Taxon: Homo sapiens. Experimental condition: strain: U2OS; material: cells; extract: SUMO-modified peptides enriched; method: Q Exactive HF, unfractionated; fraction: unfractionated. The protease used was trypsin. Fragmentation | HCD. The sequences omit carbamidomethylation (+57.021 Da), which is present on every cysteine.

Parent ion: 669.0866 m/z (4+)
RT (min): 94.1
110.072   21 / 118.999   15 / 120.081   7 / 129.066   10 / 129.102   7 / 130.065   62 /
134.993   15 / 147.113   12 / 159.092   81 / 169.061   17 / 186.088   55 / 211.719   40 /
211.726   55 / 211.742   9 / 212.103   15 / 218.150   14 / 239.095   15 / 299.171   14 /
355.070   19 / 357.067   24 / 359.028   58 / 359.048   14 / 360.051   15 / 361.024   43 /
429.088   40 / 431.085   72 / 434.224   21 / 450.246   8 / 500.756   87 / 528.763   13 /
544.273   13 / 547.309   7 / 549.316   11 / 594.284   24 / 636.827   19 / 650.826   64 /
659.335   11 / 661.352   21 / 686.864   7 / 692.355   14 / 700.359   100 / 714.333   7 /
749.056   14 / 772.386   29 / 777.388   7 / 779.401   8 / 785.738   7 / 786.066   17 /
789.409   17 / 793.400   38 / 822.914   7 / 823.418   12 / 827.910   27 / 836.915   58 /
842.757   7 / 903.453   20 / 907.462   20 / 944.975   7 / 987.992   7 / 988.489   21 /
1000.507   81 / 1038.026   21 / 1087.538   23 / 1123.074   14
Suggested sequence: RSQERDNLGMLVWSPNQNLSEAK via the M+1 peak
Certainty: probable, 90%
Elemental formula: C112H182N36O38S
Theoretical neutral mass: 2671.3136 Da
From protein: REST corepressor 1 (RCOR1, Q9UKL0)
Residues: 126-148
Measured neutral mass: 2672.317 Da (M+1 peak)
Residues the ladder does not order: R1-G9, S20-E21
Annotated peaks: [(147.11, "y1"), (218.15, "y2"), (434.22, "y4"), (547.31, "y5"), (661.35, "y6"), (789.41, "y7"), (903.45, "y8"), (1000.51, "y9"), (500.76, "y9 2+"), (1087.54, "y10"), (544.27, "y10 2+"), (528.76, "b9 2+"), (594.28, "b10 2+"), (650.83, "b11 2+"), (700.36, "b12 2+"), (793.40, "b13 2+"), (836.92, "b14 2+"), (129.10, "y1-H2O"), (772.39, "y7-NH3"), (827.91, "b14-H2O 2+"), (212.10, "internal-PN"), (159.09, "imm. W")]